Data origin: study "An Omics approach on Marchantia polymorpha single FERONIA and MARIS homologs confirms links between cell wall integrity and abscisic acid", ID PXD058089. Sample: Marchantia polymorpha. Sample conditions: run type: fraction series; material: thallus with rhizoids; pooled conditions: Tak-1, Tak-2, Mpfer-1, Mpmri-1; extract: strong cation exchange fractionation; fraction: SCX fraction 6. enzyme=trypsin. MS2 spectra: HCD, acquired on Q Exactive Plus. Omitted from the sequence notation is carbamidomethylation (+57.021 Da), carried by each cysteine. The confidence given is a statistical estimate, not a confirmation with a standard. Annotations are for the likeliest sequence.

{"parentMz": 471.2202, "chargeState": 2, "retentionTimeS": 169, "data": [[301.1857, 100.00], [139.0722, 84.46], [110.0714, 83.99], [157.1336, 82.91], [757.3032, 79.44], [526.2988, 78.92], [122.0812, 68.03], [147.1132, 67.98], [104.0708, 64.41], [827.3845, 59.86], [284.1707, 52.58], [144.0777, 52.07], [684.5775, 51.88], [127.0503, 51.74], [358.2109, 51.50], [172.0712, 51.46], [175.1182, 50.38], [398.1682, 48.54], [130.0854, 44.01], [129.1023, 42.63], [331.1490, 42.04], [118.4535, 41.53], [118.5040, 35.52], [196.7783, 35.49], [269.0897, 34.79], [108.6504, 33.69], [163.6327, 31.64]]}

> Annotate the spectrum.
y_1 +K = 147.1132 | y_2 +H = 284.1707 | y_4 +LE = 526.2988 | y_7 +GDE = 827.3845 | b_2 +NG = 172.0712 | b_7++ = 398.1682 | y_1-H2O = 129.1023 | y_1-NH3 = 130.0854 | b_3-H2O = 269.0897 | a_2 = 144.0777 | imm H = 110.0714

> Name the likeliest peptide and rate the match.
NGDELEHK (high, 98%)